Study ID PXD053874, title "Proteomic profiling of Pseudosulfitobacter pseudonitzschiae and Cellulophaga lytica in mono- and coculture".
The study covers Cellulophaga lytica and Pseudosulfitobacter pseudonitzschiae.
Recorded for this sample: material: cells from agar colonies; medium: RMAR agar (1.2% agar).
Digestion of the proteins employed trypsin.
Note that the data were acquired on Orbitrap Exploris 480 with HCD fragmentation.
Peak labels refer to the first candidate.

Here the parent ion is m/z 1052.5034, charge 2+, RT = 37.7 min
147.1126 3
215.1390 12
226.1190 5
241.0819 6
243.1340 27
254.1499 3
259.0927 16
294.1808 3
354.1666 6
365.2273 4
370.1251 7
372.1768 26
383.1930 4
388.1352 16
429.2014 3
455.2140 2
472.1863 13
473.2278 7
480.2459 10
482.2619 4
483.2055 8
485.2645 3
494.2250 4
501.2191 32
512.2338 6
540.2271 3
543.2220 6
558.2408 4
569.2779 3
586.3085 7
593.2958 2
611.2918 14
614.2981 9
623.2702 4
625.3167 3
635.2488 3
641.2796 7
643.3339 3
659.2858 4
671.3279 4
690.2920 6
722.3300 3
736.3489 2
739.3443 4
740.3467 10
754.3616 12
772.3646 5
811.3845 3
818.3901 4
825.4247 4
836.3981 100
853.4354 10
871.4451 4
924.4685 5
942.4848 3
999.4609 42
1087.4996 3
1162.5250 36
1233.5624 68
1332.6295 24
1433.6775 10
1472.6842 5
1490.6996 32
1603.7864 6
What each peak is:
147.1126	y1
215.1390	a2
226.1190	internal PQ
241.0819	internal EE-H2O
243.1340	b2
259.0927	internal EE
294.1808	y2
354.1666	b3-H2O
370.1251	internal EEE-H2O
372.1768	b3
388.1352	internal EEE
429.2014	internal EELG
472.1863	internal PQMD
473.2278	a4
480.2459	y4
483.2055	b4-H2O
501.2191	b4
543.2220	internal PQMDA
586.3085	a5
611.2918	y5
614.2981	b5
643.3339	a6
671.3279	b6
690.2920	internal PQMDAF
739.3443	y6
754.3616	b7-H2O
818.3901	y7-H2O
836.3981	y7
853.4354	b8-H2O
871.4451	b8
924.4685	b9-H2O
942.4848	b9
999.4609	y8
1162.5250	y9
1233.5624	y10
1332.6295	y11
1433.6775	y12
1472.6842	y13-H2O
1490.6996	y13
1603.7864	y14
What it could be:
- IEEELGTVAYYPQMDAFK [secure, 99%]
PTMs: none | Elemental formula: C96H142N20O31S | Precursor mass error: +2.5 ppm | Backbone bonds with an ion: 15 of 17 | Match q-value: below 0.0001 | Protein match: Enolase (eno, F0RF21) | Order taken from the database: I1-E2, D15-A16